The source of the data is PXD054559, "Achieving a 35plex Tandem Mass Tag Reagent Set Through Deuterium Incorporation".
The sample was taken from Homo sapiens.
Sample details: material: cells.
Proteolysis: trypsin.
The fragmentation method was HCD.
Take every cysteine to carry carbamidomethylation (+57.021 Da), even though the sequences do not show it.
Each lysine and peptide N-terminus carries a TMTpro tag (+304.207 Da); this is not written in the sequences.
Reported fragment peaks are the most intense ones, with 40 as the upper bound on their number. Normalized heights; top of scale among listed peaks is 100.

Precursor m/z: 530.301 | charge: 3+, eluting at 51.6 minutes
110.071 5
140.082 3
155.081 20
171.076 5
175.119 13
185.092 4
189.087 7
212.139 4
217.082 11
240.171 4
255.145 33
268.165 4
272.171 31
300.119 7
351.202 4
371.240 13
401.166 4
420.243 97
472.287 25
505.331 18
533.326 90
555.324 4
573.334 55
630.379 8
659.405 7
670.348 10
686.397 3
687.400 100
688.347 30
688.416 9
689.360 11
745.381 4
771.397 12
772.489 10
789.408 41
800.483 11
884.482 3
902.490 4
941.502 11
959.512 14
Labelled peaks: internal PG (155.081), y1 (175.119), internal TD-28 (189.087), internal TD (217.082), y2-17 (255.145), internal IPG (268.165), y2 (272.171), y3 (371.240), b1 (420.243), y4 (472.287), a2 (505.331), b2 (533.326), y5-18 (555.324), y5 (573.334), b3 (630.379), a4 (659.405), y6-18 (670.348), b4 (687.400), y7-18 (771.397), a5 (772.489), y7 (789.408), b5 (800.483), y8-18 (884.482), y8 (902.490), y9-18 (941.502), y9 (959.512)
Peptide matches: {"DIPGLTDTTVPR": "99%"}
Mods: only the fixed ones | Bonds covered: 10 of 11 | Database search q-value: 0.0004 | Source protein: Small ribosomal subunit protein eS6 (RPS6, P62753) | Location: 120-131 | Organism: Homo sapiens